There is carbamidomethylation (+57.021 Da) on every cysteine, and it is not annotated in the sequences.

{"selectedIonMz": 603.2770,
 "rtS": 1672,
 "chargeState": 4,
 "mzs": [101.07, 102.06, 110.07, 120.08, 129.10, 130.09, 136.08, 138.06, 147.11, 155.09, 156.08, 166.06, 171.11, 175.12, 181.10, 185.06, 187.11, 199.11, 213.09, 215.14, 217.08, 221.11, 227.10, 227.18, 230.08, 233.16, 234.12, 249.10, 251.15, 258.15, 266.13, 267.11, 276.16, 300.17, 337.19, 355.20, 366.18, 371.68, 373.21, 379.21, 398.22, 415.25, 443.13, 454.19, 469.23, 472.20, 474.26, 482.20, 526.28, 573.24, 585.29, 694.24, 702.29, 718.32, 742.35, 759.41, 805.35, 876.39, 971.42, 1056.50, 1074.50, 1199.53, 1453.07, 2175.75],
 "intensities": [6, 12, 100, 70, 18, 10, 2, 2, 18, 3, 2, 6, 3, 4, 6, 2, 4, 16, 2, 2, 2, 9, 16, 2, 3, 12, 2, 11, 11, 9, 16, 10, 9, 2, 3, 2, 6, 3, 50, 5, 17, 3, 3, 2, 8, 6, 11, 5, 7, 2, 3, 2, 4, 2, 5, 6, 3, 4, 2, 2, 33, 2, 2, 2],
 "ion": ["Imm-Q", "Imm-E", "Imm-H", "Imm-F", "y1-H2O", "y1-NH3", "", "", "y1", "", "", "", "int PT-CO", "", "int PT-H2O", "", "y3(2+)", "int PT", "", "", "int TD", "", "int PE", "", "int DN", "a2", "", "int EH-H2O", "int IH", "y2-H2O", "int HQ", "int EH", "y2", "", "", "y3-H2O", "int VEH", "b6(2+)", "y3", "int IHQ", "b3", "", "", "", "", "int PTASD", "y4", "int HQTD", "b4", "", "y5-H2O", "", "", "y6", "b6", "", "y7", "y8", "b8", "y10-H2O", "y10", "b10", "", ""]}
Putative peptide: FIHQTDNDVEHPTASDETPEK
Posterior probability: 99%
Calculated mass: 2409.0721 Da
Precursor error: +2.8 ppm
From protein: Transcription termination factor Rho (rho, A0AA87NL78)
Measured neutral mass: 2409.079 Da

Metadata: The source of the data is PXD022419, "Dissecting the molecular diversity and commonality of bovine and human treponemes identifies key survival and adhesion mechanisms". Conditions of this sample: organism: Treponema sp. T19; material: cell pellet. Digestion of the proteins employed trypsin. Spectra from Q Exactive.